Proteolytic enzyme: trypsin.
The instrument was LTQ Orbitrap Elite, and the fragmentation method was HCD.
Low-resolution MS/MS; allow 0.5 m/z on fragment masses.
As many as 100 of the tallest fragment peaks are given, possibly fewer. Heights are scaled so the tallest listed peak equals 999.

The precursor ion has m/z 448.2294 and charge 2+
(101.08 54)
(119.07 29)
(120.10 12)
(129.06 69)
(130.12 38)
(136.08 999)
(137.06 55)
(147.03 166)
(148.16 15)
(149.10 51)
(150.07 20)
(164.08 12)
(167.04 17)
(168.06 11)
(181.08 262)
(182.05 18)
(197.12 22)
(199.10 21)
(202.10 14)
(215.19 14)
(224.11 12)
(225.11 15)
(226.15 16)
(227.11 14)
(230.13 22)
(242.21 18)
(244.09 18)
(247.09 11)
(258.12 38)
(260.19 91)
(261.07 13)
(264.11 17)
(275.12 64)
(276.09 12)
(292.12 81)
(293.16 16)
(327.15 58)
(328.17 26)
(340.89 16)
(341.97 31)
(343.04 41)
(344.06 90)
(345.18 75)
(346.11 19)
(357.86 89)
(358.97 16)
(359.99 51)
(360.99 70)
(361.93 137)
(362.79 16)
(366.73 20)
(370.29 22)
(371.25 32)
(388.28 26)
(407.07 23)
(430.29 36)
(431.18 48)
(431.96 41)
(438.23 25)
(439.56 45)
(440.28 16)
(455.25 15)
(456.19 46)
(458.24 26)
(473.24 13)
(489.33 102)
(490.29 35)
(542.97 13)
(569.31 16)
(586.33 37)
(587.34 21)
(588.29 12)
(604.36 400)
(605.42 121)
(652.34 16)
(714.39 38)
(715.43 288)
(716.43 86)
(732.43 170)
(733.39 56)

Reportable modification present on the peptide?
None to report.

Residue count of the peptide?
7 amino acid residues.

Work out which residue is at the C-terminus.
K, that is, lysine.

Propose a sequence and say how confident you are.
YQDTQLK
Match confidence: very high

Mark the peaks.
* 604.36 = y5
* 715.43 = y6-NH3
* 732.43 = y6
* 147.03 = y1
* 605.42 = y5 M+1
* 489.33 = y4
* 260.19 = y2
* 357.86 = y6-H2O^2+
* 716.43 = y6-NH3 M+1
* 292.12 = b2
* 129.06 = y1-H2O
* 275.12 = b2-NH3
* 733.39 = y6 M+1
* 714.39 = y6-H2O
* 586.33 = y5-H2O
* 371.25 = y3-NH3
* 388.28 = y3
* 407.07 = b3
* 370.29 = y3-H2O
* 366.73 = y6^2+